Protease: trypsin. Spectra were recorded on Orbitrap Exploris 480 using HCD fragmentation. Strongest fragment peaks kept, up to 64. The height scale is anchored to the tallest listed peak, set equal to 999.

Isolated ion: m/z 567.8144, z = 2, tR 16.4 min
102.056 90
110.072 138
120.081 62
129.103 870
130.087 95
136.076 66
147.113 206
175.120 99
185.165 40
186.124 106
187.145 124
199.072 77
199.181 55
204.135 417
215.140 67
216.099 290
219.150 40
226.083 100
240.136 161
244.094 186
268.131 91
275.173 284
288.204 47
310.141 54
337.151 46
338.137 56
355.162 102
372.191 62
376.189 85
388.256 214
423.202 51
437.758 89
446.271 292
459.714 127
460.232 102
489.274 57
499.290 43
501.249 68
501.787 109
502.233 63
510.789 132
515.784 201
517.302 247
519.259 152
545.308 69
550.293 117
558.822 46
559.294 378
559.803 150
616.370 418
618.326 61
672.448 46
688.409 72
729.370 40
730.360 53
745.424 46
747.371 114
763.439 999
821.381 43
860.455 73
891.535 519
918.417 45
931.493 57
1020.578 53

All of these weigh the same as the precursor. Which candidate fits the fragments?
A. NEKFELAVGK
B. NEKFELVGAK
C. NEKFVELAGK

C - NEKFVELAGK.

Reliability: 0.99
Interpreted peaks:
102.056,immonium E
120.081,immonium F
129.103,y1-H2O
130.087,y1-NH3
147.113,y1
186.124,y2-H2O
204.135,y2
216.099,a2
226.083,b2-H2O
244.094,b2
275.173,y3
355.162,b3-NH3
372.191,b3
376.189,FVE internal
388.256,y4
437.758,y8-NH3(2+)
446.271,y8(2+)
489.274,FVEL internal
499.290,y5-H2O
501.249,b4-H2O
501.787,y9-H2O(2+)
502.233,b4-NH3
510.789,y9(2+)
517.302,y5
519.259,b4
616.370,y6
618.326,b5
745.424,y7-H2O
747.371,b6
763.439,y7
860.455,b7
891.535,y8
931.493,b8
1020.578,y9